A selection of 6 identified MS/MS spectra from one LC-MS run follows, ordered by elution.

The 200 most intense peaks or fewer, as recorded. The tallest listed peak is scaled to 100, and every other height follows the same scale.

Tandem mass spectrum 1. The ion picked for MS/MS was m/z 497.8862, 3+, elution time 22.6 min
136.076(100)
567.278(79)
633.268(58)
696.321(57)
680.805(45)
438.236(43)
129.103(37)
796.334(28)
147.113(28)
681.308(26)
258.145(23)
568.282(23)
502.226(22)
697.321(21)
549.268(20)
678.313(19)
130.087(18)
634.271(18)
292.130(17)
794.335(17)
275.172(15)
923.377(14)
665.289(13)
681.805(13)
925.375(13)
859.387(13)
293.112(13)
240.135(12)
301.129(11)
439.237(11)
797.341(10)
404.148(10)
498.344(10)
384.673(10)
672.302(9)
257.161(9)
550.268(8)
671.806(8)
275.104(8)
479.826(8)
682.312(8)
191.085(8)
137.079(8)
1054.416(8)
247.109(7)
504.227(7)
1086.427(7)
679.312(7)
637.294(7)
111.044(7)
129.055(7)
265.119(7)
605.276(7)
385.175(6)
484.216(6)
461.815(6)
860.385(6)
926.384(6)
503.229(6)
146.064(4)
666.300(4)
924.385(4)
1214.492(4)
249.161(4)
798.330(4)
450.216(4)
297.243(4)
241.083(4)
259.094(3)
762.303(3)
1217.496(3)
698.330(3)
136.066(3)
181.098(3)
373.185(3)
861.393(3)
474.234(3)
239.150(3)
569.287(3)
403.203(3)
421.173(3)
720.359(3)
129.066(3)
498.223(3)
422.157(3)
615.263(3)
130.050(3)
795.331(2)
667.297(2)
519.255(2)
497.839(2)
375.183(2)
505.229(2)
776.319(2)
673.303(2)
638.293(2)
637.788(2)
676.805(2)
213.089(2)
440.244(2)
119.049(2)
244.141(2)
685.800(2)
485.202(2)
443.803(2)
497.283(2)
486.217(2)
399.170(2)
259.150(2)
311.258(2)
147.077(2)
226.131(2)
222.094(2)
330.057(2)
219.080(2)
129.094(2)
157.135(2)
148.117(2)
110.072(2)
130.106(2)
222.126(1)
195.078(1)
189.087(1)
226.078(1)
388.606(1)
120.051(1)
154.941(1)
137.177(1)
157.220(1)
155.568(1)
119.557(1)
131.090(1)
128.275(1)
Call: MSREEYEEYQK - 99%
Modifications: none
Precursor mass error: +1.3 ppm
Intensity explained: 78%
Backbone bonds with an ion: 10 of 10
Protein's organism: Homo sapiens
Observed mass: 1490.637 Da
What each peak is:
immonium Y 136.076
y4 567.278
b5 633.268
y5 696.321
y10(2+) 680.805
y3 438.236
y1-18 129.103
b6 796.334
y1 147.113
y10(2+)+i 681.308
y2-17 258.145
y4+i 568.282
internal-SREE 502.226
y5+i 697.321
y4-18 549.268
y5-18 678.313
y1-17 130.087
b5+i 634.271
internal-YQ 292.130
y2 275.172
y10(2+)+2i 681.805
b7 925.375
y6 859.387
internal-EY 293.112
y3+i 439.237
b6+i 797.341
internal-EEY-18 404.148
y10-18(2+)+i 672.302
y2-18 257.161
y4-18+i 550.268
y10-18(2+) 671.806
internal-EY-18 275.104
y10(2+)+3i 682.312
a2 191.085
immonium Y+i 137.079
b8 1054.416
b4 504.227
y5-18+i 679.312
y9(2+) 637.294
internal-EY-28 265.119
a5 605.276
y6+i 860.385
b7+i 926.384
internal-SREE+i 503.229
internal-EE-18 241.083
internal-EE 259.094
y5+2i 698.330
internal-SRE 373.185
y6+2i 861.393
y4+2i 569.287
internal-EYQ 421.173
internal-EEY 422.157
b5-18 615.263
b3 375.183
b4+i 505.229
y3+2i 440.244
internal-SR 244.141
b4-18 486.217
y2-17+i 259.150
internal-SR-18 226.131
b2 219.080
y1+i 148.117
y1-18+i 130.106
y1-17+i 131.090

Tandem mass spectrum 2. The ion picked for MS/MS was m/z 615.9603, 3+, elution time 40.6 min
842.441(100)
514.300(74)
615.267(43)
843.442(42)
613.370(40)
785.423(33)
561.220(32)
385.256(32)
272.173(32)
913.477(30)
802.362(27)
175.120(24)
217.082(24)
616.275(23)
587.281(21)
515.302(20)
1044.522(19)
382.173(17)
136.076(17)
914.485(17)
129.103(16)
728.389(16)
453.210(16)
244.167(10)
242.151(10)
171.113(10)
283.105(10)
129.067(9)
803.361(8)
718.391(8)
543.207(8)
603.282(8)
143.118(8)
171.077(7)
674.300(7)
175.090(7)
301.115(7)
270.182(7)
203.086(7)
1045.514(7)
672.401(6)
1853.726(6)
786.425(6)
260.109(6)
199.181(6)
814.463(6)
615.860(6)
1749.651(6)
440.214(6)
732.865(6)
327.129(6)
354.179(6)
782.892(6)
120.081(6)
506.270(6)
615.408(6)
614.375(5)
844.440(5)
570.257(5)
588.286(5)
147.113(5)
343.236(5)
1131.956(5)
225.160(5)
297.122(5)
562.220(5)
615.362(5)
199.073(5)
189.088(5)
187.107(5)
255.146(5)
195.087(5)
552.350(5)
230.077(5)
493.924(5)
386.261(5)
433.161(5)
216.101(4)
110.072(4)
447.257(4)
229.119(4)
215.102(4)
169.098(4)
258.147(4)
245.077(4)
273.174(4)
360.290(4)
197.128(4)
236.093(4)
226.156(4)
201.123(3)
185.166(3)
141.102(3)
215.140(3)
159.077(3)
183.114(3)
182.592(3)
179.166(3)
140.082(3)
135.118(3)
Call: TDESQIQMAGGDVELPR - 99%
Modifications: none
Precursor mass error: +0.9 ppm
Intensity explained: 63%
Backbone bonds with an ion: 14 of 16
Protein's organism: Homo sapiens
Observed mass: 1844.859 Da
What each peak is:
y8 842.441
y4 514.300
y8+i 843.442
y5 613.370
y7 785.423
b5 561.220
y3 385.256
y2 272.173
y9 913.477
b7 802.362
y1 175.120
b2 217.082
y4+i 515.302
y10 1044.522
y9+i 914.485
y6 728.389
internal-QI 242.151
internal-AG 129.067
b7+i 803.361
b5-18 543.207
b6 674.300
internal-MA-28 175.090
internal-AGGD 301.115
internal-MA 203.086
y7+i 786.425
internal-QM 260.109
y5+i 614.375
y8+2i 844.440
b5+i 562.220
b2-18 199.073
a2 189.088
internal-DV-28 187.107
y2-17 255.146
internal-GGD 230.077
y3+i 386.261
b4 433.161
internal-SQ 216.101
internal-VE 229.119
internal-DV 215.102
internal-DE 245.077
y2+i 273.174
internal-VE-28 201.123

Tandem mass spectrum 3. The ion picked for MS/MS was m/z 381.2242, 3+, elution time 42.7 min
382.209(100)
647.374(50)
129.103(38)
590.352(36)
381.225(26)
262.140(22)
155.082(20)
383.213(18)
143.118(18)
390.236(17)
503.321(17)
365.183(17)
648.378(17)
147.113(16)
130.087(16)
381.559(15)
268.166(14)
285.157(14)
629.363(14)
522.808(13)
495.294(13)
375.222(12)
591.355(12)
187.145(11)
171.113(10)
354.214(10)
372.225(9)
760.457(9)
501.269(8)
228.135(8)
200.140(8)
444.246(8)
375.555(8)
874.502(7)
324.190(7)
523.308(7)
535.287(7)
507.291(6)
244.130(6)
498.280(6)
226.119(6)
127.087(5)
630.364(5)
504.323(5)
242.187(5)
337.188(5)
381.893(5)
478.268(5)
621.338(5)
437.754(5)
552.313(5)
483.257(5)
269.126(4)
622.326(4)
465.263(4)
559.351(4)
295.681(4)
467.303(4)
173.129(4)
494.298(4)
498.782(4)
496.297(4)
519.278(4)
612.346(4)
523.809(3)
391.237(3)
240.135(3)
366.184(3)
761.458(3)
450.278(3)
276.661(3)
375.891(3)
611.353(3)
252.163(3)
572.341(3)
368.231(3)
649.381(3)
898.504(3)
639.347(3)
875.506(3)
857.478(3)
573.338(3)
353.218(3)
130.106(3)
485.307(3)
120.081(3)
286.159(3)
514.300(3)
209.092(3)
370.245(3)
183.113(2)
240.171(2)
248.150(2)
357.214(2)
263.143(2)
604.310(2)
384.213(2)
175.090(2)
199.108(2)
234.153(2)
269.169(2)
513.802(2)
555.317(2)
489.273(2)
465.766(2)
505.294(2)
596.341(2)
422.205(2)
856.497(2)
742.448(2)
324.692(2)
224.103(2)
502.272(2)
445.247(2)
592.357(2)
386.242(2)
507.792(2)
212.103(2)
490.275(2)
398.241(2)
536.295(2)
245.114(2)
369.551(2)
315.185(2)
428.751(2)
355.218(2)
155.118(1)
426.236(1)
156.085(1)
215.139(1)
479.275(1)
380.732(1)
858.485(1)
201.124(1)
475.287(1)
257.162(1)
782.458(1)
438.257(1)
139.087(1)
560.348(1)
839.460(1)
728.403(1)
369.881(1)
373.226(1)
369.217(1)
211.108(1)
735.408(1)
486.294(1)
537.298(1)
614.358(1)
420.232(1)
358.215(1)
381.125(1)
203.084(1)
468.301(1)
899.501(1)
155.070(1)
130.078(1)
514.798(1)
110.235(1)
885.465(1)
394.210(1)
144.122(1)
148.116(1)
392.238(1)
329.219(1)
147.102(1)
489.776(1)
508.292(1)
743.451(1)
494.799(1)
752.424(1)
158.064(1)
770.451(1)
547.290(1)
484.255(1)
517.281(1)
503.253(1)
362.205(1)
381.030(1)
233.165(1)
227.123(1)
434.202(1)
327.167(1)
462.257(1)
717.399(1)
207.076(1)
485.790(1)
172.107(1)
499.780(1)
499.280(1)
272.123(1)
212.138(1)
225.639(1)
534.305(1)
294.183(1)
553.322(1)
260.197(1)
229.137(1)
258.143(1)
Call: PGLNLGSLKDK - 99%
Modifications: none
Precursor mass error: +0.4 ppm
Intensity explained: 71%
Backbone bonds with an ion: 10 of 10
Protein's organism: Homo sapiens
Observed mass: 1140.651 Da
What each peak is:
y6 647.374
y1-18 129.103
y5 590.352
p(3+) 381.225
y2 262.140
b2 155.082
internal-GL-28 143.118
y3 390.236
y4 503.321
b4-17 365.183
y6+i 648.378
y1 147.113
y1-17 130.087
p(3+)+i 381.559
b3 268.166
internal-GLN 285.157
y6-18 629.363
y10(2+) 522.808
b5 495.294
p-18(3+) 375.222
y5+i 591.355
internal-GL 171.113
y3-18 372.225
y7 760.457
internal-LN 228.135
internal-LN-28 200.140
internal-SLKD 444.246
p-18(3+)+i 375.555
y8 874.502
y6(2+) 324.190
y10(2+)+i 523.308
b6-17 535.287
y2-18 244.130
b10(2+) 498.280
a2 127.087
y6-18+i 630.364
y4+i 504.323
internal-LK 242.187
p(3+)+2i 381.893
b5-17 478.268
b7-18 621.338
y8(2+) 437.754
b6 552.313
b7-17 622.326
y5(2+) 295.681
a5 467.303
internal-SL-28 173.129
y9(2+) 494.298
b10(2+)+i 498.782
b5+i 496.297
y10(2+)+2i 523.809
y3+i 391.237
internal-LGS-18 240.135
b4-17+i 366.184
y7+i 761.458
p-18(3+)+2i 375.891
a7 611.353
y4(2+) 252.163
y5-18 572.341
y6+2i 649.381
b7 639.347
y8+i 875.506
y8-17 857.478
y1-18+i 130.106
y4-18 485.307
internal-GLN+i 286.159
y10-18(2+)+i 514.300
internal-SL-18 183.113
a3 240.171
internal-LKD 357.214
y2+i 263.143
b3+i 269.169
y10-18(2+) 513.802
b10-18(2+) 489.273
y8-18 856.497
y7-18 742.448
y6(2+)+i 324.692
internal-SLKD+i 445.247
y5+2i 592.357
internal-GSLK 386.242
internal-GLNL 398.241
b6-17+i 536.295
y2-17 245.114
y6-18(2+) 315.185
y8-18(2+) 428.751
b2+i 156.085
b5-17+i 479.275
y8-17+i 858.485
internal-SL 201.124
y8(2+)+i 438.257
y3-18+i 373.226
b8-17 735.408
y4-17 486.294
b6-17+2i 537.298
internal-LKD+i 358.215
y10-18(2+)+2i 514.798
internal-GL-28+i 144.122
y1+i 148.116
y3+2i 392.238
internal-SLK 329.219
b10-18(2+)+i 489.776
y7-18+i 743.451
y9(2+)+i 494.799
b10(2+)+3i 499.780
b10(2+)+2i 499.280
b6-18 534.305
internal-LN+i 229.137
internal-LGS 258.143

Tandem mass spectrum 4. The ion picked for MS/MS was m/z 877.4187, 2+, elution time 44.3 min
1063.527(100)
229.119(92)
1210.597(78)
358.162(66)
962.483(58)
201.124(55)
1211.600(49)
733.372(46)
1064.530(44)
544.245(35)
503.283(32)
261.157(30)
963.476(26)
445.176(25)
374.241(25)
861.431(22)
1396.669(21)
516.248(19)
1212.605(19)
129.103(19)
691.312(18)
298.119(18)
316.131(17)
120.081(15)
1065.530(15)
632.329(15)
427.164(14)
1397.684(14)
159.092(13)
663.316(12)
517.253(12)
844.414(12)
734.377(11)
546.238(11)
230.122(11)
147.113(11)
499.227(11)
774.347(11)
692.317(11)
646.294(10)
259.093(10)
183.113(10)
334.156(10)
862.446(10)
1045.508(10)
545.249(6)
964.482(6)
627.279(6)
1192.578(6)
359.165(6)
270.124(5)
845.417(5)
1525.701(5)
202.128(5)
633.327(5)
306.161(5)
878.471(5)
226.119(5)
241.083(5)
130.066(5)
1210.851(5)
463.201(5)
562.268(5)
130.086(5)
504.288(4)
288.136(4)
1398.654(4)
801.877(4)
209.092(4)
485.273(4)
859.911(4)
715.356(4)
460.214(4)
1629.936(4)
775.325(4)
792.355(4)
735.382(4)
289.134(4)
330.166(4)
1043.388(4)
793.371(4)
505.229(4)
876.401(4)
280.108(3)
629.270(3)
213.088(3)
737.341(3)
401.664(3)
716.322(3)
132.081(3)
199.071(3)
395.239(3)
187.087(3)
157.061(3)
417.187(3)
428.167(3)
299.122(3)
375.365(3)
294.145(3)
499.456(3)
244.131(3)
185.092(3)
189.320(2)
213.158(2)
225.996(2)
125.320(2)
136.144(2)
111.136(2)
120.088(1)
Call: VEQ[Deamidated]WFTTQTEELNK - 99%
Modifications: deamidation on Q3
Precursor mass error: +1.3 ppm
Intensity explained: 83%
Backbone bonds with an ion: 12 of 13
Protein's organism: Homo sapiens
Observed mass: 1752.823 Da
What each peak is:
y9 1063.527
b2 229.119
y10 1210.597
b3 358.162
y8 962.483
a2 201.124
y10+i 1211.600
y6 733.372
y9+i 1064.530
b4 544.245
y4 503.283
y2 261.157
internal-EQ[Deamidated]W 445.176
y3 374.241
y7 861.431
y11 1396.669
a4 516.248
y10+2i 1212.605
y1-18 129.103
b5 691.312
internal-Q[Deamidated]W 316.131
immonium F 120.081
y9+2i 1065.530
y5 632.329
internal-EQ[Deamidated]W-18 427.164
y11+i 1397.684
immonium W 159.092
a5 663.316
a4+i 517.253
y7-17 844.414
y6+i 734.377
b2+i 230.122
y1 147.113
b6-18 774.347
b5+i 692.317
internal-EQ[Deamidated] 259.093
internal-WF 334.156
y9-18 1045.508
b4+i 545.249
y10-18 1192.578
b3+i 359.165
y7-17+i 845.417
y12 1525.701
a2+i 202.128
y5+i 633.327
internal-WF-28 306.161
internal-EQ[Deamidated]-18 241.083
internal-Q[Deamidated]WF 463.201
y1-17 130.086
y4+i 504.288
internal-Q[Deamidated]W-28 288.136
y4-18 485.273
y6-18 715.356
b6-17 775.325
b6 792.355
y6+2i 735.382
a3 330.166
internal-EQ[Deamidated]W-18+i 428.167
y2-17 244.131

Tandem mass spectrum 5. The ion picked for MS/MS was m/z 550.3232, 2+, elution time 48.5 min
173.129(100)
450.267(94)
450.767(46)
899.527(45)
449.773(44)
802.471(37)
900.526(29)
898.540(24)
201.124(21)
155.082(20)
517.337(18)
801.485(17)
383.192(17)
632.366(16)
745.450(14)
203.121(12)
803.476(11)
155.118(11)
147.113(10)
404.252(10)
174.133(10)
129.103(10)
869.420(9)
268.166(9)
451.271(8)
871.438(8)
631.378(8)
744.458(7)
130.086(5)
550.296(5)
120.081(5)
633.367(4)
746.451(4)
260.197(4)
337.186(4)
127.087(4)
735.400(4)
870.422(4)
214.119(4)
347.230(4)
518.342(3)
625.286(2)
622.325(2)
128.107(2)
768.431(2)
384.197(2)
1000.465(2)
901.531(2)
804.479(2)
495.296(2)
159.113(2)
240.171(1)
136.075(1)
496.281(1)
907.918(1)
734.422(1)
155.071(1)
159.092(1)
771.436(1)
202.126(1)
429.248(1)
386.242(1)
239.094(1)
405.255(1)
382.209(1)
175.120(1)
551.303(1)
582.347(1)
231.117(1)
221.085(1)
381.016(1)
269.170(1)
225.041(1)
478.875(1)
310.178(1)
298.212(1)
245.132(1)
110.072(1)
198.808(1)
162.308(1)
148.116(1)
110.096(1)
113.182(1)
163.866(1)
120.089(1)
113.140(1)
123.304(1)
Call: SLPGLN[Deamidated]LGSLK - 99%
Modifications: deamidation on N6
Precursor mass error: +3.1 ppm
Intensity explained: 74%
Backbone bonds with an ion: 9 of 10
Protein's organism: Homo sapiens
Observed mass: 1098.632 Da
What each peak is:
a2 173.129
y9(2+) 450.267
y9(2+)+i 450.767
y9 899.527
y8 802.471
y9+i 900.526
b2 201.124
internal-PG 155.082
y5 517.337
internal-PGLN[Deamidated] 383.192
y6 632.366
y7 745.450
y8+i 803.476
y1 147.113
y4 404.252
a2+i 174.133
y1-18 129.103
internal-LPG 268.166
y9(2+)+2i 451.271
y1-17 130.086
y6+i 633.367
y7+i 746.451
y2 260.197
b4-18 337.186
internal-PG-28 127.087
b8-18 735.400
y3 347.230
y5+i 518.342
internal-PGLN[Deamidated]+i 384.197
y9+2i 901.531
y8+2i 804.479
internal-PGLN[Deamidated]L 496.281
b2+i 202.126
y4-18 386.242
y4+i 405.255
internal-LPG+i 269.170
y1+i 148.116

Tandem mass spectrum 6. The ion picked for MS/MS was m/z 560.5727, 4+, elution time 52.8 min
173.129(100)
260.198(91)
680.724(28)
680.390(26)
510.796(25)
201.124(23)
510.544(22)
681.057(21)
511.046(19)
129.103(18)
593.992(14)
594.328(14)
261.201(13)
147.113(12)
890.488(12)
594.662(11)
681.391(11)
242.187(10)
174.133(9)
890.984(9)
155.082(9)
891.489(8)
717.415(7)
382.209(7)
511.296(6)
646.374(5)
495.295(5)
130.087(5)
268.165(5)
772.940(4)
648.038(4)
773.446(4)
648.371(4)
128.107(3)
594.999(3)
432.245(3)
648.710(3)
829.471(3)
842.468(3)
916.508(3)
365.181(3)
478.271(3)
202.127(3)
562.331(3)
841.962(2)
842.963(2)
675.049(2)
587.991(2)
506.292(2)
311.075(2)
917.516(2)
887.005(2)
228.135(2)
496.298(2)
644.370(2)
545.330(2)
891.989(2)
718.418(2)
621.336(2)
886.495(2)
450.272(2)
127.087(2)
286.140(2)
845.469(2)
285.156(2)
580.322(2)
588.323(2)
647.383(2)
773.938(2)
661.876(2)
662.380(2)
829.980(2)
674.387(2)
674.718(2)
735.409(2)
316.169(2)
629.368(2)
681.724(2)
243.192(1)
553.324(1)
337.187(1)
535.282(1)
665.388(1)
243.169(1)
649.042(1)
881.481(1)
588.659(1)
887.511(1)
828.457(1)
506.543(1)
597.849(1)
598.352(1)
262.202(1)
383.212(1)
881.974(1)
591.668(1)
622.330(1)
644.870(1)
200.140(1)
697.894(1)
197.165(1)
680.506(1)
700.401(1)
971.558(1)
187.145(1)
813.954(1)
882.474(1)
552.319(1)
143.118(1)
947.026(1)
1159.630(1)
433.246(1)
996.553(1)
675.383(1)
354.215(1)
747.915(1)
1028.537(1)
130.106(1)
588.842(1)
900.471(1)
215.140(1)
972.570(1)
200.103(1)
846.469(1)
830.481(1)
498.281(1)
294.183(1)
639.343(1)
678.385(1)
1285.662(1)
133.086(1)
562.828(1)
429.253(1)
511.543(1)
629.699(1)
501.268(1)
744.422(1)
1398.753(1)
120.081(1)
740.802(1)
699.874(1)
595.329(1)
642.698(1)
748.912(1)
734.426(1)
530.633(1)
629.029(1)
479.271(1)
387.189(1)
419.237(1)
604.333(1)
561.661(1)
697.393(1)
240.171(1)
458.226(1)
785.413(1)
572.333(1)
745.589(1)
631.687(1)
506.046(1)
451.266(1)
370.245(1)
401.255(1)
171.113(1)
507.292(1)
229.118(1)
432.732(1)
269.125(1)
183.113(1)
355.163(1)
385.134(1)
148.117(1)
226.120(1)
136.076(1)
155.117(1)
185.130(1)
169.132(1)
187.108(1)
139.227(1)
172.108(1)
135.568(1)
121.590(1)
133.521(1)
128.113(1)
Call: SLPGLNLGSLKDKAQATLGDLK - 99%
Modifications: none
Precursor mass error: +1.5 ppm
Intensity explained: 77%
Backbone bonds with an ion: 17 of 21
Protein's organism: Homo sapiens
Observed mass: 2238.262 Da
What each peak is:
a2 173.129
y2 260.198
y20(3+)+i 680.724
y20(3+) 680.390
y20(4+)+i 510.796
b2 201.124
y20(4+) 510.544
y20(3+)+2i 681.057
y20(4+)+2i 511.046
y1-18 129.103
y2+i 261.201
y1 147.113
y20(3+)+3i 681.391
y2-18 242.187
a2+i 174.133
internal-PG 155.082
y7 717.415
internal-PGLN 382.209
y20(4+)+3i 511.296
y6 646.374
internal-PGLNL 495.295
y1-17 130.087
internal-LPG 268.165
y15(2+) 772.940
y19(3+) 648.038
y15(2+)+i 773.446
y19(3+)+i 648.371
y4 432.245
y19(3+)+2i 648.710
y16(2+) 829.471
y9 916.508
b2+i 202.127
y9+i 917.516
internal-LN 228.135
internal-PGLNL+i 496.298
y12(2+) 644.370
y5 545.330
y7+i 718.418
y17(2+) 886.495
b5-18 450.272
internal-PG-28 127.087
internal-LGD 286.140
y8 845.469
internal-GLN 285.156
y11(2+) 580.322
y6+i 647.383
y16(2+)+i 829.980
b8-17 735.409
y2-18+i 243.192
y16(3+) 553.324
b4-18 337.187
y2-17 243.169
y19(3+)+3i 649.042
y8-17 828.457
y2+2i 262.202
internal-PGLN+i 383.212
y12(2+)+i 644.870
internal-KA 200.140
b14(2+) 697.894
y7-17 700.401
y19(2+) 971.558
internal-TL-28 187.145
internal-PGLNLG 552.319
internal-GL-28 143.118
y11 1159.630
y4+i 433.246
y1-18+i 130.106
internal-TL 215.140
internal-AQ 200.103
y8+i 846.469
y16(2+)+2i 830.481
b7-17 678.385
y14(2+) 744.422
b8-18 734.426
y18(3+) 629.029
internal-TLGD 387.189
internal-GL 171.113
internal-DL 229.118
b2-18 183.113
y1+i 148.117
internal-AQ-28 172.108

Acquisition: Source species: Homo sapiens. Precursor fragmentation: HCD.